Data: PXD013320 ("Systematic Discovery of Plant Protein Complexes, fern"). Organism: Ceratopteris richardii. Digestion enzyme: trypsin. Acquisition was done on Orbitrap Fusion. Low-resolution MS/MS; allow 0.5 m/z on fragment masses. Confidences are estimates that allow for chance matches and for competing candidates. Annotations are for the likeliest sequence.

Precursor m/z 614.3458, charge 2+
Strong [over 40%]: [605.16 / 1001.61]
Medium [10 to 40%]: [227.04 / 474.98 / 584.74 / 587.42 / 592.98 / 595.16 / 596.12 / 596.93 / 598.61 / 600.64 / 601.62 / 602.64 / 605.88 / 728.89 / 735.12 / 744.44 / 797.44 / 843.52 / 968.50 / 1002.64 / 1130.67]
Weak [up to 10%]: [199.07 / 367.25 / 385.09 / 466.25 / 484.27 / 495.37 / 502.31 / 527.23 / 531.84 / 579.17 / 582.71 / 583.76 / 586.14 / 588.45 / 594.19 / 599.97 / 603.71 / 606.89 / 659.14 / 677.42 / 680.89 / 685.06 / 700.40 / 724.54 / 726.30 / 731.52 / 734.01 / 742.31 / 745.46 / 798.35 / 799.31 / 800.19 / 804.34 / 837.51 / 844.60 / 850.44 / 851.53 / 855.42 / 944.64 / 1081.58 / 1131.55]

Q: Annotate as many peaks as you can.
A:
* 502.31 = y4
* 744.44 = y6 +EI
* 843.52 = y7 +V
* 944.64 = y8 +T
* 1001.61 = y9 +G
* 1130.67 = y10 +E
* 227.04 = b2 +PE
* 385.09 = b4 +GT
* 726.30 = b7 +VEI
* 855.42 = b8 +E
* 968.50 = b9 +L
* 1081.58 = b10 +I
* 367.25 = b4-H2O
* 466.25 = b5-H2O
* 837.51 = b8-H2O
* 199.07 = a2
* 605.16 = precursor-H2O++
* 745.46 = y6 13C
* 844.60 = y7 13C
* 1002.64 = y9 13C
* 1131.55 = y10 13C

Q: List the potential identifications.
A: {"PEGTVEIELIK": "99%"}

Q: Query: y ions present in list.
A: y4, y6, y7, y8, y9 and y10.

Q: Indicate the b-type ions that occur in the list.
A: b2, b4, b7, b8, b9 and b10.